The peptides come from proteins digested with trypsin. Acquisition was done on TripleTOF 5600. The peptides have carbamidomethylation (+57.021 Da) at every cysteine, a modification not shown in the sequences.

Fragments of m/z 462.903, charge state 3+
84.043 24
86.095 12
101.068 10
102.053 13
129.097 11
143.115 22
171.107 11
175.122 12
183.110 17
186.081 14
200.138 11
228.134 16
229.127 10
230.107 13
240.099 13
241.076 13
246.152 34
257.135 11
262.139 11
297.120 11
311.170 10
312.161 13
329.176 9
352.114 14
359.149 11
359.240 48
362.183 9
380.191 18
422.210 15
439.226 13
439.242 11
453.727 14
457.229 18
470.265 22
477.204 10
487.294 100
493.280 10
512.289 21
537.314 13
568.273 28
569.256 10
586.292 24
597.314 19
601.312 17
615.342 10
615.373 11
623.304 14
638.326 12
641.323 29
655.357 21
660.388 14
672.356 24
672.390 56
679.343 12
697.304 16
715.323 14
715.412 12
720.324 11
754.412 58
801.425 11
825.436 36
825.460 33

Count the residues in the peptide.
12 residues in total.

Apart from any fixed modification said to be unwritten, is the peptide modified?
No reportable modification.

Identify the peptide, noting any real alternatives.
QVTQEEGQQLAR, very strong

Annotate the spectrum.
84.043 (E-H2O immonium), 86.095 (L/I immonium), 175.122 (y1), 200.138 (a2), 228.134 (b2), 229.127 (y2-NH3), 246.152 (y2), 311.170 (b3-H2O), 312.161 (b3-NH3), 329.176 (b3), 359.240 (y3), 439.226 (b4-H2O), 457.229 (precursor-NH3³⁺), 470.265 (y4-NH3), 487.294 (y4), 568.273 (b5-H2O), 569.256 (b5-NH3), 586.292 (b5), 655.357 (y6-NH3), 672.390 (y6), 697.304 (b6-H2O), 715.323 (b6), 801.425 (y7)

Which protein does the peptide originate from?
Ras-related protein R-Ras2 (RRAS2, P62070), residues 136 to 147.

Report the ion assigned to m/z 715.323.
The peak at m/z 715.323 is the ion b6, which here means the first 6 residues (QVTQEE), charge 1+.